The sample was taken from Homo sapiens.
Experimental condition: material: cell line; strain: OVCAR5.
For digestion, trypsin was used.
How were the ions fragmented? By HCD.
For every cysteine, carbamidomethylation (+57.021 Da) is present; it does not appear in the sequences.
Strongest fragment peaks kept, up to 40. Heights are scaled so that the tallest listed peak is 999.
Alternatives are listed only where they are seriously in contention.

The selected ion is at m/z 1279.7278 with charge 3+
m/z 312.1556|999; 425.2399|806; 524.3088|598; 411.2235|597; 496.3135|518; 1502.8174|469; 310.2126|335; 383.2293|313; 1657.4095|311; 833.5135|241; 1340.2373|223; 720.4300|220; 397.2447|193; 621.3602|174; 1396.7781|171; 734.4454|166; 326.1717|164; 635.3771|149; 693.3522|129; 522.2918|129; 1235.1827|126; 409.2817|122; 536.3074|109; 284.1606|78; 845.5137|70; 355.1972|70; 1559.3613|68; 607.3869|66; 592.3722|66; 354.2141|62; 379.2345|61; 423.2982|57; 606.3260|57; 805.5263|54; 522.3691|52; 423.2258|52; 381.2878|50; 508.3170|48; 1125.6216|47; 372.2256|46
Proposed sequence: VPDVLPVLPDLPLPAIQANYRPLPSLELISSFQPK
Confidence in the match: high, 90%
Modifications: none
Theoretical neutral mass: 3836.1492 Da
Backbone bonds with an ion: 12 of 34
Residues whose order the peaks leave open: V1-D3, P9-D10, P12-L13, P14-I29, S31-F32, Q33-K35
Fragment ions: 284.1606: a3, 310.2126: int(VLP), 312.1556: b3, 326.1717: int(LPD), 354.2141: y3-18, 355.1972: y3-17, 372.2256: y3, 379.2345: int(PLPA), 383.2293: a4, 409.2817: int(VLPV), 411.2235: b4, 423.2258: int(PDLP), 423.2982: int(LPVL), 425.2399: int(PDVL), 496.3135: a5, 522.2918: int(PDVLP), 524.3088: b5, 536.3074: int(PDLPL), 606.3260: y5, 621.3602: b6, 635.3771: int(PVLPDL), 693.3522: y6, 720.4300: b7, 833.5135: b8, 1235.1827: y22^2, 1340.2373: y24^2, 1396.7781: y25^2, 1502.8174: y27^2, 1559.3613: y28^2, 1657.4095: y30^2